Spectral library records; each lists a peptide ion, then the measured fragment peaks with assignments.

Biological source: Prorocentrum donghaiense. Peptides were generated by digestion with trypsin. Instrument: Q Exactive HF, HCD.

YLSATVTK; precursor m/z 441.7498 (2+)
110.071[149]
112.087[17]
115.088[11]
119.049[42]
120.081[111]
127.088[10]
129.102[133] <y1-H2O>
130.086[52] <y1-NH3>
136.065[11]
136.075[999] <imm(Y)>
147.043[10]
147.113[77] <y1>
155.081[15]
155.119[12]
158.093[11]
159.076[11] <internal SA>
159.112[12]
173.129[19] <internal LS-CO>
175.119[119]
178.133[14]
185.128[11]
185.164[286]
185.182[15]
199.180[11]
201.123[36] <internal LS>
203.120[13]
204.138[11]
212.139[11]
213.160[58]
223.155[73]
230.150[21] <y2-H2O>
233.165[14]
234.145[20]
239.212[16]
242.114[79] <internal SAT-H2O>
248.160[157] <y2>
249.159[405] <a2>
251.122[11]
251.150[20]
255.146[13]
260.123[67] <internal SAT>
277.154[57] <b2>
286.145[10]
304.360[14]
304.395[13]
313.185[17]
331.197[55]
341.181[66]
347.230[38] <y3>
359.196[21]
414.236[34]
424.268[14]
425.251[15]
432.245[79]
448.276[21] <y4>
519.316[15] <y5>
606.345[242] <y6>
621.309[14]
630.344[34]
631.344[36]
651.309[33]
653.362[10]
671.370[120]
701.413[13] <y7-H2O>
719.433[57] <y7>
Confidence: confident

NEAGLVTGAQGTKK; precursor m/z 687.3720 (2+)
101.071[64] <imm(Q)>
102.055[72] <imm(E)>
113.108[147]
114.111[367]
115.108[409]
117.115[506]
118.111[380]
119.115[598]
121.122[345]
129.102[630] <y1-H2O>
130.086[111] <y1-NH3>
141.093[94]
141.103[79]
143.099[119]
145.109[95]
147.112[336] <y1>
149.117[39]
169.097[252]
175.119[258]
185.056[42]
185.165[40]
198.087[42]
199.071[131]
201.124[73]
201.182[337]
203.184[207]
205.191[83]
212.139[64]
215.139[173]
216.097[458] <a2>
219.192[277]
221.194[176]
226.082[305] <b2-H2O>
228.135[82]
240.133[410] <internal VTG-H2O>
242.150[213] <internal AGL>
244.092[999] <b2>
257.161[77]
258.145[159] <internal VTG>
275.172[190]
275.208[90] <y2>
285.156[100]
297.119[63] <b3-H2O>
297.156[79]
298.100[114] <b3-NH3>
300.130[41]
305.210[99]
311.173[62]
314.145[57] <internal GAQG>
314.208[327] <internal LVT>
315.129[471] <b3>
329.181[40] <internal VTGA>
331.198[72]
332.192[38]
341.220[38] <internal AGLV>
343.198[74]
353.184[100]
355.124[136] <b4-NH3>
356.191[70]
371.201[70]
372.150[407] <b4>
374.239[207]
376.249[100] <y3>
408.224[201]
413.275[100]
427.231[86]
428.235[92]
430.264[220]
433.278[108] <y4>
440.216[103]
451.315[67]
457.239[145] <a5>
468.211[89] <b5-NH3>
473.310[82]
479.263[70]
485.234[164] <b5>
517.299[73]
523.290[40]
539.284[41]
541.317[84]
561.334[68] <y5>
566.296[41] <b6-H2O>
599.329[120]
643.389[133]
669.407[141]
670.398[130]
689.393[307] <y7>
728.401[61]
772.431[71] <y8-H2O>
790.439[842] <y8>
791.455[231]
818.498[176]
877.567[82]
889.509[721] <y9>
896.480[196]
976.402[227]
1002.589[150] <y10>
1059.610[491] <y11>
1130.655[342] <y12>
1135.617[94]
Confidence: confident